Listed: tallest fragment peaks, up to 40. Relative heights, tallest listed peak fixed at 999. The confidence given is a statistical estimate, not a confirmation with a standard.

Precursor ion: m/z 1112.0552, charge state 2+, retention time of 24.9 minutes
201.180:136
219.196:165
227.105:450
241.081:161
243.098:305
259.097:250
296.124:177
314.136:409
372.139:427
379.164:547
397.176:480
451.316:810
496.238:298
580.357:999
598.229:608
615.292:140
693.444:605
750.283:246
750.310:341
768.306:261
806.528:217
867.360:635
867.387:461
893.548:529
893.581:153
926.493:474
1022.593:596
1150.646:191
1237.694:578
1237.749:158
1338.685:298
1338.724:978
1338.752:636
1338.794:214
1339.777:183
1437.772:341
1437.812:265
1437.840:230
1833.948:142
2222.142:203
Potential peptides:
1) [+42.0106]-AEEPESTVTSQESLIEK[+304.2054], 99%
Modifications: acetylation on the N-terminus and an iTRAQ 8-plex tag on K17 | Molecular formula: C87[13C]7H155N22[15N]O38 | Monoisotopic mass: 2222.1109 Da | Share of listed intensity explained: 66% | Bonds covered: 13 of 16 | From protein: Reticulon-like protein (Ahy_A02g009842, A0A445EI82) | Measured neutral mass: 2222.096 Da
Matched peaks:
201.180:136 (n/a)
219.196:165 (n/a)
227.105:450 (EP internal)
241.081:161 (EE-H2O internal)
243.098:305 (b2+)
259.097:250 (EE internal)
296.124:177 (PES-H2O internal)
314.136:409 (PES internal)
372.139:427 (b3+)
379.164:547 (n/a)
397.176:480 (n/a)
451.316:810 (y1+)
496.238:298 (n/a)
580.357:999 (y2+)
598.229:608 (b5+)
615.292:140 (PESTVT internal)
693.444:605 (y3+)
750.283:246 (n/a)
750.310:341 (n/a)
768.306:261 (b7-H2O+)
806.528:217 (y4+)
867.360:635 (b8-H2O+)
867.387:461 (n/a)
893.548:529 (y5+)
893.581:153 (n/a)
926.493:474 (y14++)
1022.593:596 (y6+)
1150.646:191 (y7+)
1237.694:578 (y8+)
1237.749:158 (n/a)
1338.685:298 (n/a)
1338.724:978 (n/a)
1338.752:636 (y9+)
1338.794:214 (n/a)
1339.777:183 (y9+ isotope)
1437.772:341 (n/a)
1437.812:265 (y10+)
1437.840:230 (n/a)
1833.948:142 (y14-H2O+)
2222.142:203 (n/a)

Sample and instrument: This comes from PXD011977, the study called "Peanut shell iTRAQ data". The material is from Arachis hypogaea. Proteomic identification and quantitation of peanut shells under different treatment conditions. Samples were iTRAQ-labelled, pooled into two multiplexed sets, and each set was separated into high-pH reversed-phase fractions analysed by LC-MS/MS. The sample: run type: fraction series; material: shell; extract: high-pH reversed-phase peptide fraction; itraq channels: mixed treatment conditions. Digest: trypsin. Mass spectrometer used: TripleTOF 5600.